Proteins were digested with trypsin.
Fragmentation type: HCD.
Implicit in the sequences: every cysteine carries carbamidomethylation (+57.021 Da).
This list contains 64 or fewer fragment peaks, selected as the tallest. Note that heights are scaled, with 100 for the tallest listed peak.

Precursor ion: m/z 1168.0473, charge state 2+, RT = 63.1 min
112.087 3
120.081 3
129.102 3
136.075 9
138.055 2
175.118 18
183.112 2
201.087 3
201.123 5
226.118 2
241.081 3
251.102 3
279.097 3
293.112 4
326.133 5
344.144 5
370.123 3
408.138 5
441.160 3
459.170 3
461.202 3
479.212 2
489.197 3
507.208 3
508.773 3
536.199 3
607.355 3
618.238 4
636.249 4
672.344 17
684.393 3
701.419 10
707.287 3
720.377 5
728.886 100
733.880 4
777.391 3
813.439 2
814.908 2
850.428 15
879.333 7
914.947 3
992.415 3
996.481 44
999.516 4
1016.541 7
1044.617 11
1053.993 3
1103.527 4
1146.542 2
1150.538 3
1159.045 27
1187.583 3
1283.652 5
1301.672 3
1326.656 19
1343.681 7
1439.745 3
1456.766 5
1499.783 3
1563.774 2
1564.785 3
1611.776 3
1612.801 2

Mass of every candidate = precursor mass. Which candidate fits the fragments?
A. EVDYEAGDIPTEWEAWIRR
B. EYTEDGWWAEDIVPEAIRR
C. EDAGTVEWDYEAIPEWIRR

Selected: A, EVDYEAGDIPTEWEAWIRR.

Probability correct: 99%
Marked peaks: 112.087 imm(R-NH3); 136.075 imm(Y); 175.118 y1; 201.087 int(EA); 201.123 a2; 251.102 int(DY-CO); 279.097 int(DY); 293.112 int(YE); 326.133 b3-H2O; 344.144 b3; 408.138 int(DYE); 479.212 a4; 489.197 b4-H2O; 507.208 b4; 618.238 b5-H2O; 636.249 b5; 672.344 y10 2+; 684.393 y5-NH3; 701.419 y5; 707.287 b6; 720.377 y11-NH3 2+; 728.886 y11 2+; 777.391 y12-H2O 2+; 813.439 y6-NH3; 814.908 y13 2+; 850.428 y14 2+; 879.333 b8; 914.947 y15 2+; 992.415 b9; 996.481 y16 2+; 999.516 y7-NH3; 1016.541 y7; 1053.993 y17 2+; 1103.527 y18 2+; 1159.045 precursor-H2O 2+; 1326.656 y10-NH3; 1343.681 y10; 1439.745 y11-NH3; 1456.766 y11; 1611.776 y13-NH3